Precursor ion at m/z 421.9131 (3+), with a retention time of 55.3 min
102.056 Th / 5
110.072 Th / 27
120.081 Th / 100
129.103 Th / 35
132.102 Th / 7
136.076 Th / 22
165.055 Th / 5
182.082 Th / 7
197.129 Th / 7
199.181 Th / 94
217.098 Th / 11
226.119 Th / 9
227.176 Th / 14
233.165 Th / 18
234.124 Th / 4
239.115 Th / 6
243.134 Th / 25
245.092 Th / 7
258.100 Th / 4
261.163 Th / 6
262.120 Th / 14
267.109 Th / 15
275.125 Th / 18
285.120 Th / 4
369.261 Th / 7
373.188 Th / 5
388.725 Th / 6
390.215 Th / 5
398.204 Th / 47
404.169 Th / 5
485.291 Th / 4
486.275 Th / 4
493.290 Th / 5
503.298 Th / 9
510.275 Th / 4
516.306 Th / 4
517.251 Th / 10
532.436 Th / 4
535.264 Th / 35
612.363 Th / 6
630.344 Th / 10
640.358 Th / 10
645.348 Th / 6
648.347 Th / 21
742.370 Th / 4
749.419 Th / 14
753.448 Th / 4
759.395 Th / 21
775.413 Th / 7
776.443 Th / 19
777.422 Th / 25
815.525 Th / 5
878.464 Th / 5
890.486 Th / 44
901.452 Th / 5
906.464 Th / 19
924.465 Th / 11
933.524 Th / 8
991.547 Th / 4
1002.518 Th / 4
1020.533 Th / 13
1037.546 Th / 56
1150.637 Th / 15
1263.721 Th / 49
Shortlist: {"LIFNKIHHEL": "confident, 99%"}
Modifications: none
Explained intensity: 67%
Bond coverage: 8 of 9
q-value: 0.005
Order taken from the database: H8-E9
Assigned peaks:
102.056 Th / 5 <Imm-E>
110.072 Th / 27 <Imm-H>
120.081 Th / 100 <Imm-F>
129.103 Th / 35 <unassigned>
132.102 Th / 7 <y1>
136.076 Th / 22 <unassigned>
165.055 Th / 5 <unassigned>
182.082 Th / 7 <unassigned>
197.129 Th / 7 <unassigned>
199.181 Th / 94 <a2>
217.098 Th / 11 <unassigned>
226.119 Th / 9 <unassigned>
227.176 Th / 14 <b2>
233.165 Th / 18 <unassigned>
234.124 Th / 4 <int(FN-CO)>
239.115 Th / 6 <int(HE-CO)>
243.134 Th / 25 <y2-H2O>
245.092 Th / 7 <unassigned>
258.100 Th / 4 <unassigned>
261.163 Th / 6 <unassigned>
262.120 Th / 14 <int(FN)>
267.109 Th / 15 <int(HE)>
275.125 Th / 18 <int(HH)>
285.120 Th / 4 <unassigned>
369.261 Th / 7 <unassigned>
373.188 Th / 5 <unassigned>
388.725 Th / 6 <y6^2>
390.215 Th / 5 <int(FNK)>
398.204 Th / 47 <y3>
404.169 Th / 5 <int(HHE)>
485.291 Th / 4 <unassigned>
486.275 Th / 4 <unassigned>
493.290 Th / 5 <b8-H2O^2>
503.298 Th / 9 <int(IFNK)>
510.275 Th / 4 <y8-H2O^2>
516.306 Th / 4 <int(KIHH)>
517.251 Th / 10 <y4-H2O>
532.436 Th / 4 <unassigned>
535.264 Th / 35 <y4>
612.363 Th / 6 <unassigned>
630.344 Th / 10 <unassigned>
640.358 Th / 10 <unassigned>
645.348 Th / 6 <unassigned>
648.347 Th / 21 <y5>
742.370 Th / 4 <unassigned>
749.419 Th / 14 <unassigned>
753.448 Th / 4 <unassigned>
759.395 Th / 21 <unassigned>
775.413 Th / 7 <unassigned>
776.443 Th / 19 <y6>
777.422 Th / 25 <unassigned>
815.525 Th / 5 <unassigned>
878.464 Th / 5 <unassigned>
890.486 Th / 44 <y7>
901.452 Th / 5 <unassigned>
906.464 Th / 19 <unassigned>
924.465 Th / 11 <unassigned>
933.524 Th / 8 <unassigned>
991.547 Th / 4 <unassigned>
1002.518 Th / 4 <unassigned>
1020.533 Th / 13 <y8-NH3>
1037.546 Th / 56 <y8>
1150.637 Th / 15 <y9>
1263.721 Th / 49 <prec>

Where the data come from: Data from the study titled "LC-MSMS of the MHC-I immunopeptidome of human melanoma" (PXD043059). The specimen is from Homo sapiens. Sample details: extract: MHC class I immunoprecipitated peptides. Proteolytic digestion was not part of the sample preparation. For these measurements the instrument was orbitrap.